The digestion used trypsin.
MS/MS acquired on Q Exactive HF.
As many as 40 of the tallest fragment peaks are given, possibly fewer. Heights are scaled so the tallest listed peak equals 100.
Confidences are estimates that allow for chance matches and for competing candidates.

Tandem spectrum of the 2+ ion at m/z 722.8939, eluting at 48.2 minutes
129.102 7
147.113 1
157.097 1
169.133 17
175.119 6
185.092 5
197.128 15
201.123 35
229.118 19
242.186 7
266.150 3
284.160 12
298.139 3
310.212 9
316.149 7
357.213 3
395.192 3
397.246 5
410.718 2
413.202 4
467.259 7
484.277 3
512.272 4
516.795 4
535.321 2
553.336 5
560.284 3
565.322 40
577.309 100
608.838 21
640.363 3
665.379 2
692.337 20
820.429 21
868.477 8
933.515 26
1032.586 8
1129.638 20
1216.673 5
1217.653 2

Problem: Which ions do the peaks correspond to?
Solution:
| m/z | ion |
|---|---|
| 175.119 | y1 +R |
| 577.309 | y5 |
| 692.337 | y6 +D |
| 820.429 | y7 +K |
| 410.718 | y7^2 |
| 933.515 | y8 +L |
| 467.259 | y8^2 |
| 1032.586 | y9 +V |
| 516.795 | y9^2 |
| 1129.638 | y10 +P |
| 565.322 | y10^2 |
| 1216.673 | y11 +S |
| 608.838 | y11^2 |
| 665.379 | y12^2 +I |
| 229.118 | b2 +DI |
| 316.149 | b3 +S |
| 413.202 | b4 +P |
| 512.272 | b5 +V |
| 868.477 | b8 +LKD |
| 560.284 | y5-NH3 |
| 298.139 | b3-H2O |
| 395.192 | b4-H2O |
| 201.123 | a2 |
| 484.277 | a5 |
| 157.097 | internal SP-CO |
| 169.133 | internal PV-CO |
| 185.092 | internal SP |
| 197.128 | internal PV |
| 242.186 | internal LK |
| 266.150 | internal SPV-H2O |
| 284.160 | internal SPV |
| 310.212 | internal PVL |
| 357.213 | internal LKD |
| 397.246 | internal ISPV |
| 553.336 | internal PVLKD |

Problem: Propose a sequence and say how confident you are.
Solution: DISPVLKDPASFR (near certain)

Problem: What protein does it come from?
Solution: Adenine phosphoribosyltransferase (APRT, P07741), residues 28 to 40.

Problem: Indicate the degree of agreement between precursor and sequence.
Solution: Computed m/z 722.8934, giving +0.7 ppm error.

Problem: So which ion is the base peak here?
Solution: The ion y5 gives the peak at m/z 577.309; it corresponds to the last 5 residues (PASFR), charge 1+.

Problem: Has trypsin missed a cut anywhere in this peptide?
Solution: 1 in total, after K7.